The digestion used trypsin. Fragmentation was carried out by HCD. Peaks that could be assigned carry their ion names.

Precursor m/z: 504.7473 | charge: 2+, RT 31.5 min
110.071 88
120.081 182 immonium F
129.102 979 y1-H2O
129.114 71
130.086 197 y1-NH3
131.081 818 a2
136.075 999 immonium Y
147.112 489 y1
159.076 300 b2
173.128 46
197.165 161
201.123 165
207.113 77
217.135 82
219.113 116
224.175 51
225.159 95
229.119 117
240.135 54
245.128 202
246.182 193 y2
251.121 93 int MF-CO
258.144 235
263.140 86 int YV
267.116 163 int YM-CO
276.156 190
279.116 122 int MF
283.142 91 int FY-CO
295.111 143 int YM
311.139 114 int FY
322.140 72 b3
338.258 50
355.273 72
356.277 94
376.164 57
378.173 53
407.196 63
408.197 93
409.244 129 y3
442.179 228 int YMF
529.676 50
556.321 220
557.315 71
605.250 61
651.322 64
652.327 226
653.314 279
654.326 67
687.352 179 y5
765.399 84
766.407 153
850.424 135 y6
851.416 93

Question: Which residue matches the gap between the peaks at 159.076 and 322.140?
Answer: A difference of 163.064 is observed; it matches tyrosine (Y), residue mass 163.063.

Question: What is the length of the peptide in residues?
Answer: Residue count: 8.

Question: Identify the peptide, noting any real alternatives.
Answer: SAYMFYVK 99%

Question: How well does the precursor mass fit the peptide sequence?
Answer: The m/z calculates to 504.7466, so the error is +1.4 ppm.